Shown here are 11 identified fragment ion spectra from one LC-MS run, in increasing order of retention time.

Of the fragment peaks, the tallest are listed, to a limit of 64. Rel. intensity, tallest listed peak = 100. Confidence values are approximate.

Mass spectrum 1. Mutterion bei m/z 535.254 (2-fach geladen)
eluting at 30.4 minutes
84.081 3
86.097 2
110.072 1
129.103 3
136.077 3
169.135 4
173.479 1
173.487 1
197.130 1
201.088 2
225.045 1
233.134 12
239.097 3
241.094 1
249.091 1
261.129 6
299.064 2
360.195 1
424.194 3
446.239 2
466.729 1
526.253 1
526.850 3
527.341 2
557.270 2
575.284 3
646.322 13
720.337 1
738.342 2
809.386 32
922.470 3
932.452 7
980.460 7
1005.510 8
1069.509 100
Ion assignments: 446.239 (y4) | 575.284 (y5 +E) | 646.322 (y6 +A) | 809.386 (y7 +Y) | 922.470 (y8 +L) | 261.129 (b2 +M[Oxidation]L) | 424.194 (b3 +Y) | 980.460 (b8) | 201.088 (y2-H2O) | 557.270 (y5-H2O) | 197.130 (b2-CH4SO) | 360.195 (b3-CH4SO) | 233.134 (a2) | 526.253 (prec-H2O++) | 1069.509 (prec) | 86.097 (Imm-L/I) | 136.077 (Imm-Y)
Candidate peptides: {"M[Oxidation]LYAERAEA": "99%"}
Modified residues: oxidation on M1

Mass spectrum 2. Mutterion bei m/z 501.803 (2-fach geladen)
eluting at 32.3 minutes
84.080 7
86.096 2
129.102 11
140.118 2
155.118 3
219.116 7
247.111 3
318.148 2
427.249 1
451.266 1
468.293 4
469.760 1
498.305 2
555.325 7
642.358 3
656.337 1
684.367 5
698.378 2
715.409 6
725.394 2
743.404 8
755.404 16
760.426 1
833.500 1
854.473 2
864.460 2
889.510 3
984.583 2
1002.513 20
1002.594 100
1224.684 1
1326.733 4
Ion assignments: 498.305 (b4) | 642.358 (b6 +SG) | 743.404 (b7 +T) | 715.409 (y7-H2O) | 725.394 (b7-H2O) | 854.473 (b8-NH3) | 427.249 (b8-H2O++) | 1002.594 (prec) | 84.080 (Imm-K-NH3) | 86.096 (Imm-L/I)
Candidate peptides: {"RLVESGTKL": "90%"}
Modified residues: none

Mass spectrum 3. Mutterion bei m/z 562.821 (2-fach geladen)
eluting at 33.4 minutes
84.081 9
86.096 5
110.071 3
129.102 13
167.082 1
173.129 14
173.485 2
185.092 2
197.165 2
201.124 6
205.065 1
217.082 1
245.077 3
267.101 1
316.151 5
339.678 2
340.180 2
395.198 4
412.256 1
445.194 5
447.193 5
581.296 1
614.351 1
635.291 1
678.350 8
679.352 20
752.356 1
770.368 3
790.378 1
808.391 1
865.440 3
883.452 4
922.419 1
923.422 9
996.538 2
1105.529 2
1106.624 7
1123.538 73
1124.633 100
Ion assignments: 770.368 (y7) | 883.452 (y8 +I) | 996.538 (y9 +I) | 201.124 (y2-H2O) | 395.198 (y4-H2O) | 752.356 (y7-H2O) | 865.440 (y8-H2O) | 1124.633 (prec) | 84.081 (Imm-K-NH3) | 86.096 (Imm-L/I) | 110.071 (Imm-H)
Candidate peptides: {"KIIVEEGHTV": "90%"}
Modified residues: none
Looks chimeric with: SLDEPSVKTM[Oxidation]/2 at m/z 561.77, with 267.101 (y2) | 316.151 (b3) | 445.194 (b4) | 581.296 (y5) | 678.350 (y6) | 922.419 (y8)

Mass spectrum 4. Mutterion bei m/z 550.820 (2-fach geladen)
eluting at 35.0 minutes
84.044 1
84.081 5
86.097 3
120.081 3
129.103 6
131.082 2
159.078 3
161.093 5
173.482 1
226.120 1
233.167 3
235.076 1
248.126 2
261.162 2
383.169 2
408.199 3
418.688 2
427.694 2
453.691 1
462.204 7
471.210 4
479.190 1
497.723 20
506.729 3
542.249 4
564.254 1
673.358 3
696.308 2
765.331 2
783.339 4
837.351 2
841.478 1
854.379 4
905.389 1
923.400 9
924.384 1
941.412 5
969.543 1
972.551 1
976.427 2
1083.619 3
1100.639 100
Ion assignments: 972.551 (y8) | 841.478 (b7) | 969.543 (b8 +Q) | 84.044 (Imm-E-H2O) | 84.081 (Imm-K-NH3) | 86.097 (Imm-L/I)
Candidate peptides: {"KLKDVQEQL": "90%"}
Modified residues: none

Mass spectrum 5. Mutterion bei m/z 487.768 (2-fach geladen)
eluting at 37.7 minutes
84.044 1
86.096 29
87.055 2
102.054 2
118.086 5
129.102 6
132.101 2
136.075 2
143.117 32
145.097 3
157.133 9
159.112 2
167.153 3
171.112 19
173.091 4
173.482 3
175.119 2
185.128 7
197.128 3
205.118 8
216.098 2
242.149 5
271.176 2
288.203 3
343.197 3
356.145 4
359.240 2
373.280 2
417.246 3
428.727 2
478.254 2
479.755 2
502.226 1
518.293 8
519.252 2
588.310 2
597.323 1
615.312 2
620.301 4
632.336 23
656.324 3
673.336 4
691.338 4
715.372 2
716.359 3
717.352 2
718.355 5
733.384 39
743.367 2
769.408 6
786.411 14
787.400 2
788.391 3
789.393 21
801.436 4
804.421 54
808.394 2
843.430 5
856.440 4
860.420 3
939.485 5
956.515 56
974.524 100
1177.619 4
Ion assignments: 132.101 (y1 +L) | 288.203 (y2 +R) | 417.246 (y3 +E) | 518.293 (y4 +T) | 632.336 (y5 +N) | 733.384 (y6 +T) | 804.421 (y7 +A) | 171.112 (b2 +GL) | 242.149 (b3 +A) | 343.197 (b4 +T) | 843.430 (b8) | 271.176 (y2-NH3) | 615.312 (y5-NH3) | 715.372 (y6-H2O) | 716.359 (y6-NH3) | 786.411 (y7-H2O) | 787.400 (y7-NH3) | 143.117 (a2) | 974.524 (prec) | 145.097 (int(AT-CO)) | 157.133 (int(LA-CO)) | 173.091 (int(AT)) | 185.128 (int(LA)) | 216.098 (int(TN)) | 84.044 (Imm-E-H2O) | 86.096 (Imm-L/I) | 87.055 (Imm-N) | 102.054 (Imm-E)
Candidate peptides: {"GLATNTERL": "99%"}
Modified residues: none

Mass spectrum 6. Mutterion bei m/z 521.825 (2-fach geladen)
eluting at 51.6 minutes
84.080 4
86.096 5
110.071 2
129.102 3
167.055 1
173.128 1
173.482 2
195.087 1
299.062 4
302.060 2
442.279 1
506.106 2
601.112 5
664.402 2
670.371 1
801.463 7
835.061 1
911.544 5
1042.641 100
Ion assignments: 664.402 (y6) | 801.463 (y7 +H) | 911.544 (b8) | 1042.641 (prec) | 84.080 (Imm-K-NH3) | 86.096 (Imm-L/I) | 110.071 (Imm-H)
Candidate peptides: {"KLHGKFSLI": "90%"}
Modified residues: none

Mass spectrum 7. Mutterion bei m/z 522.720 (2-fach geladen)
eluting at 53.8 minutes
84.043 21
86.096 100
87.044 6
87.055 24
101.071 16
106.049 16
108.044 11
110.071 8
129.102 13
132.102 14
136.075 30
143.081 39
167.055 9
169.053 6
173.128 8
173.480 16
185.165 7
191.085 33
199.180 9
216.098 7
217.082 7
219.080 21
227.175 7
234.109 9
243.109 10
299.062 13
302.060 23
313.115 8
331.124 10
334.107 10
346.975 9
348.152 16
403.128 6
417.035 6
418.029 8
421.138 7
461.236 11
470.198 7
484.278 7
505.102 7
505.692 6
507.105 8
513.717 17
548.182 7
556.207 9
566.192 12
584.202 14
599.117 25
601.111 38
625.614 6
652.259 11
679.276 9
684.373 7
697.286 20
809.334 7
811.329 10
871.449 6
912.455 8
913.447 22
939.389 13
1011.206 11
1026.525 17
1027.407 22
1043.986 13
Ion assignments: 106.049 (y1 +S) | 234.109 (y2 +Q) | 348.152 (y3 +N) | 461.236 (y4 +L) | 219.080 (b2 +SM) | 334.107 (b3 +D) | 421.138 (b4 +S) | 584.202 (b5 +Y) | 697.286 (b6 +L) | 811.329 (b7 +N) | 939.389 (b8 +Q) | 216.098 (y2-H2O) | 217.082 (y2-NH3) | 331.124 (y3-NH3) | 809.334 (y7-NH3) | 403.128 (b4-H2O) | 566.192 (b5-H2O) | 679.276 (b6-H2O) | 191.085 (a2) | 556.207 (a5) | 513.717 (prec-H2O++) | 243.109 (int(NQ)) | 84.043 (Imm-Q-NH3) | 86.096 (Imm-L/I) | 87.055 (Imm-N) | 101.071 (Imm-Q) | 136.075 (Imm-Y)
Candidate peptides: {"SMDSYLNQS": "99%"}
Modified residues: none

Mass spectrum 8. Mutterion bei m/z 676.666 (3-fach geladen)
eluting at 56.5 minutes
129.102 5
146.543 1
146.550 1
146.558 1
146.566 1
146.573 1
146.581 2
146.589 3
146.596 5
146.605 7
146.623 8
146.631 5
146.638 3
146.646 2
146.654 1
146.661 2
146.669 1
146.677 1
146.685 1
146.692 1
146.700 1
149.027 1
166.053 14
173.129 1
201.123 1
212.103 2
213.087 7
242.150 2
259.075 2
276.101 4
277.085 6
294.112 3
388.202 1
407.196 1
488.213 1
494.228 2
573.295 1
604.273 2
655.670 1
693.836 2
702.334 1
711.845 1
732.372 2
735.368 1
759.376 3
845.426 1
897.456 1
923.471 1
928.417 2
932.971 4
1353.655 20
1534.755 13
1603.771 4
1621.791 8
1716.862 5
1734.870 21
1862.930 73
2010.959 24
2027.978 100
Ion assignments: 166.053 (y1 +M[Oxidation]) | 294.112 (y2 +Q) | 407.196 (y3 +L) | 494.228 (y4 +S) | 388.202 (b3 +KMQ) | 604.273 (b5 +TD) | 732.372 (b6 +K) | 1534.755 (b13) | 1621.791 (b14 +S) | 1734.870 (b15 +L) | 1862.930 (b16 +Q) | 276.101 (y2-H2O) | 277.085 (y2-NH3) | 702.334 (b12-H2O++) | 1603.771 (b14-H2O) | 1716.862 (b15-H2O) | 2027.978 (prec) | 173.129 (int(IS-CO)) | 201.123 (int(IS)) | 242.150 (int(LQ)) | 488.213 (int(PFDQ))
Candidate peptides: {"KMQTDKPFDQTTISLQM[Oxidation]": "90%"}
Modified residues: oxidation on M17

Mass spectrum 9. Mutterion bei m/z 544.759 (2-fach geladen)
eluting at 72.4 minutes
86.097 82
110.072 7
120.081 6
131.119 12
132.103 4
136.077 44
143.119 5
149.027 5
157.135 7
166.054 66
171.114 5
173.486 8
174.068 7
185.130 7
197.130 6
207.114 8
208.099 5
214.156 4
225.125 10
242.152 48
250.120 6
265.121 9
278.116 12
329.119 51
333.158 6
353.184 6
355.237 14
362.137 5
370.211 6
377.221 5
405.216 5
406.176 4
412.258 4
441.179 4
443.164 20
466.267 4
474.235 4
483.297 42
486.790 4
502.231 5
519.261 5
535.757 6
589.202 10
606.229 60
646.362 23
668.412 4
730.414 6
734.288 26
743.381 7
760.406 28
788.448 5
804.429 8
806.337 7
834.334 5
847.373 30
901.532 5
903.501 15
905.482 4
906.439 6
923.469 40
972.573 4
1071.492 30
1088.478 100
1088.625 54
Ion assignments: 166.054 (y1 +M[Oxidation]) | 329.119 (y2 +Y) | 443.164 (y3 +N) | 606.229 (y4 +Y) | 734.288 (y6 +GA) | 847.373 (y7 +I) | 242.152 (b2 +IQ) | 355.237 (b3 +I) | 412.258 (b4 +G) | 483.297 (b5 +A) | 646.362 (b6 +Y) | 760.406 (b7 +N) | 923.469 (b8 +Y) | 265.121 (y2-CH4SO) | 589.202 (y4-NH3) | 225.125 (b2-NH3) | 466.267 (b5-NH3) | 743.381 (b7-NH3) | 906.439 (b8-NH3) | 214.156 (a2) | 535.757 (prec-H2O++) | 143.119 (int(IG-CO)) | 171.114 (int(IG)) | 250.120 (int(YN-CO)) | 278.116 (int(YN)) | 370.211 (int(QIGA)) | 405.216 (int(IGAY)) | 406.176 (int(GAYN)) | 441.179 (int(YNY)) | 86.097 (Imm-L/I) | 136.077 (Imm-Y)
Candidate peptides: {"IQIGAYNYM[Oxidation]": "99%"}
Modified residues: oxidation on M9

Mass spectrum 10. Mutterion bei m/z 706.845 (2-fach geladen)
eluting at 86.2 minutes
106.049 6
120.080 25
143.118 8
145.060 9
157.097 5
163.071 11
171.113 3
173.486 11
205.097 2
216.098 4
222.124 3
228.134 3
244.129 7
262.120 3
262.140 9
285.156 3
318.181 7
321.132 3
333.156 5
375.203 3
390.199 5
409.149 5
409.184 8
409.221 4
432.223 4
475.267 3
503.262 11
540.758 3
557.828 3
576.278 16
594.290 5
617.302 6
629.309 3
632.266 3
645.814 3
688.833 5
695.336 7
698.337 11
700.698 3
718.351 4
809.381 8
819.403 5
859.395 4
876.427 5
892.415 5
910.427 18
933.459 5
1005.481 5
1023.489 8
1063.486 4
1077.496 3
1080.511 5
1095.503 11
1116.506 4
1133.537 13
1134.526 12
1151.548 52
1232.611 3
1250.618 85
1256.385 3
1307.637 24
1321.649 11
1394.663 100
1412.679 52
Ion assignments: 106.049 (y1 +S) | 163.071 (y2 +G) | 262.140 (y3 +V) | 390.199 (y5 +GA) | 594.290 (y7 +GF) | 695.336 (y8 +T) | 809.381 (y9 +N) | 910.427 (y10 +T) | 1095.503 (y12 +GQ) | 171.113 (b2 +GL) | 318.181 (b3 +F) | 375.203 (b4 +G) | 503.262 (b5 +Q) | 718.351 (b7 +TN) | 819.403 (b8 +T) | 876.427 (b9 +G) | 1023.489 (b10 +F) | 1080.511 (b11 +G) | 1151.548 (b12 +A) | 1250.618 (b13 +V) | 1307.637 (b14 +G) | 145.060 (y2-H2O) | 244.129 (y3-H2O) | 576.278 (y7-H2O) | 892.415 (y10-H2O) | 1077.496 (y12-H2O) | 859.395 (b9-NH3) | 1005.481 (b10-H2O) | 1063.486 (b11-NH3) | 1133.537 (b12-H2O) | 1134.526 (b12-NH3) | 1232.611 (b13-H2O) | 143.118 (a2) | 475.267 (a5) | 698.337 (prec-NH3++) | 1412.679 (prec) | 157.097 (int(VG)) | 205.097 (int(FG)) | 216.098 (int(TN)) | 228.134 (int(GAV)) | 262.120 (int(GFG)) | 285.156 (int(GAVG)) | 333.156 (int(FGQ)) | 120.080 (Imm-F)
Candidate peptides: {"GLFGQTNTGFGAVGS": "99%"}
Modified residues: none

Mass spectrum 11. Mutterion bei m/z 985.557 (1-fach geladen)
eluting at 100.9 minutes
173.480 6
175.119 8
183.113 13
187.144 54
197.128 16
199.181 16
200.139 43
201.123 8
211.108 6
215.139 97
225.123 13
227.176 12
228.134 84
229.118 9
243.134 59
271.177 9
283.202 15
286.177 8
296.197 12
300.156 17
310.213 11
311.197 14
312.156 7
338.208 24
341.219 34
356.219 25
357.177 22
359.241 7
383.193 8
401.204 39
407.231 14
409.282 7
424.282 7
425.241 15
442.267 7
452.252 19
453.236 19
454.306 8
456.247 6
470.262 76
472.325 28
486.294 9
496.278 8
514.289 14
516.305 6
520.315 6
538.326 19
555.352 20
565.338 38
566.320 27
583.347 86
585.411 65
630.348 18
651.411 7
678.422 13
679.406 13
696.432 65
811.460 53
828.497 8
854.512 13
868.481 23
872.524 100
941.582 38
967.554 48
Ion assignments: 516.305 (y5) | 630.348 (y6 +N) | 243.134 (b2 +EL) | 356.219 (b3 +I) | 470.262 (b4 +N) | 583.347 (b5 +I) | 696.432 (b6 +I) | 811.460 (b7 +D) | 868.481 (b8 +G) | 452.252 (b4-H2O) | 453.236 (b4-NH3) | 565.338 (b5-H2O) | 566.320 (b5-NH3) | 678.422 (b6-H2O) | 679.406 (b6-NH3) | 215.139 (a2) | 442.267 (a4) | 555.352 (a5) | 967.554 (prec-H2O) | 199.181 (int(LI-CO)) | 200.139 (int(IN-CO)) | 201.123 (int(ID-CO)) | 227.176 (int(LI)) | 228.134 (int(IN)) | 229.118 (int(ID)) | 341.219 (int(LIN)) | 454.306 (int(LINI)) | 456.247 (int(NIID))
Candidate peptides: {"ELINIIDGV": "99%"}
Modified residues: none

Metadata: Biological source: Homo sapiens. Experimental condition: run type: fraction series; strain: SK-N-MC expressing HLA-A*02:01; material: cells; health: Ewing sarcoma; treatment: untreated; extract: HLA class I peptides (bb7.2 immunoprecipitation); fraction: 4. These are peptides measured without any protease digest. Recorded on Orbitrap Fusion.